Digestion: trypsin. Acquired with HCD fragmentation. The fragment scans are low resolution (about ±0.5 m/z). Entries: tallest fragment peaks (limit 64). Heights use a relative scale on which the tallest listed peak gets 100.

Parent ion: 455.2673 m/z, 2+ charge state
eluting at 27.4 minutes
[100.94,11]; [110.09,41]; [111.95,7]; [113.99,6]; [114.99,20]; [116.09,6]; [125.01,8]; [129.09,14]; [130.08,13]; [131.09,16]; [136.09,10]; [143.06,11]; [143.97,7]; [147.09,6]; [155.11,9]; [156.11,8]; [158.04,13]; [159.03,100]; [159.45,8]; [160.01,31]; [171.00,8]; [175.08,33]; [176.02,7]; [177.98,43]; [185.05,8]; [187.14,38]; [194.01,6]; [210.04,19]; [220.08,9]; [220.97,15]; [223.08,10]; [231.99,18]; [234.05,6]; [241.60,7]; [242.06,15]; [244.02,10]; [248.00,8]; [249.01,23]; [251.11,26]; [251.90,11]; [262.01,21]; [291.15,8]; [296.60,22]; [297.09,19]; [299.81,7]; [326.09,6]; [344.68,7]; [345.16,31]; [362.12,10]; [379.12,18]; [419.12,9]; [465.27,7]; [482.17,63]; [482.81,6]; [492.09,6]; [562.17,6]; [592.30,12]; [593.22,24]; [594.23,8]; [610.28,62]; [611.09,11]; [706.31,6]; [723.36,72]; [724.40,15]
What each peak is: Imm-H 110.09 | y1-NH3 158.04 | a2 159.03 | y1 175.08 | b2 187.14 | y2 231.99 | y4(2+) 241.60 | y3 345.16 | y6(2+) 362.12 | y4-NH3 465.27 | y4 482.17 | y5-NH3 593.22 | y5-NH3+i 594.23 | y5 610.28 | y5+i 611.09 | y6-NH3 706.31 | y6 723.36 | y6+i 724.40
Putative peptide: SVIQHLGR [99%]
PTMs: none; Formula: C39H68N14O11; Intensity explained: 50%; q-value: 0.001